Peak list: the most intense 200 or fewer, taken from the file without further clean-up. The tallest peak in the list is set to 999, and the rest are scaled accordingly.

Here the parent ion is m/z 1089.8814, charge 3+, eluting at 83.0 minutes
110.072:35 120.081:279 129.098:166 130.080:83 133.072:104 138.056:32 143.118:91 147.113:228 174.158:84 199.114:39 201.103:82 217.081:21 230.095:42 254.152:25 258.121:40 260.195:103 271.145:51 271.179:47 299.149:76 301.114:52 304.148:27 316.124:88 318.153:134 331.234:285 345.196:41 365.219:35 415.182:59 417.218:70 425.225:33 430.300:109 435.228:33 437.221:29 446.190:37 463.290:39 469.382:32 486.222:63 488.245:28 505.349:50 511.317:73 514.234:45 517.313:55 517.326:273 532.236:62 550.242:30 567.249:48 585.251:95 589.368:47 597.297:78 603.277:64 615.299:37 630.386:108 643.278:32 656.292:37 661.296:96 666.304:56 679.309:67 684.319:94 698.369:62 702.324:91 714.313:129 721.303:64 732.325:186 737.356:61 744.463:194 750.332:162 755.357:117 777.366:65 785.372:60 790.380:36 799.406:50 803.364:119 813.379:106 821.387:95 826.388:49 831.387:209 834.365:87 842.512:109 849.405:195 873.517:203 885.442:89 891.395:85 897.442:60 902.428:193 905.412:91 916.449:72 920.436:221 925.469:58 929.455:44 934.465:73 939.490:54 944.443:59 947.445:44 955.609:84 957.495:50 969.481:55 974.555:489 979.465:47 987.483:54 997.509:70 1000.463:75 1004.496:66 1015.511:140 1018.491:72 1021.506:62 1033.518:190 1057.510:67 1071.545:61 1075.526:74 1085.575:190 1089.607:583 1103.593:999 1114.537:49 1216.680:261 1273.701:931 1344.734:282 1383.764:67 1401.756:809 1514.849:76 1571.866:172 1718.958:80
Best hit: FSTVDEAVALANDSEFGLGAGIETENISVALK, probability 50% or FSTVDEAVALANDSEFGLGAGIETENLSVALK, probability 50%
Peak assignments under the best match: 147.113 y(1), 260.195 y(2), 331.234 y(3), 430.300 y(4), 517.326 y(5), 744.463 y(7), 873.517 y(8), 974.555 y(9), 1103.593 y(10), 1216.680 y(11), 1273.701 y(12), 1344.734 y(13), 1401.756 y(14), 1514.849 y(15), 1571.866 y(16), 1718.958 y(17), 435.228 b(4), 550.242 b(5), 750.332 b(7), 849.405 b(8), 920.436 b(9), 1033.518 b(10), 1085.575 y(10)-H2O, 1383.764 y(14)-H2O, 417.218 b(4)-H2O, 532.236 b(5)-H2O, 732.325 b(7)-H2O, 831.387 b(8)-H2O, 902.428 b(9)-H2O, 1015.511 b(10)-H2O, 217.081 int(SE), 301.114 int(AND), 415.182 int(VDEA), 120.081 F immonium

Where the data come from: Proteins were cut into peptides with trypsin.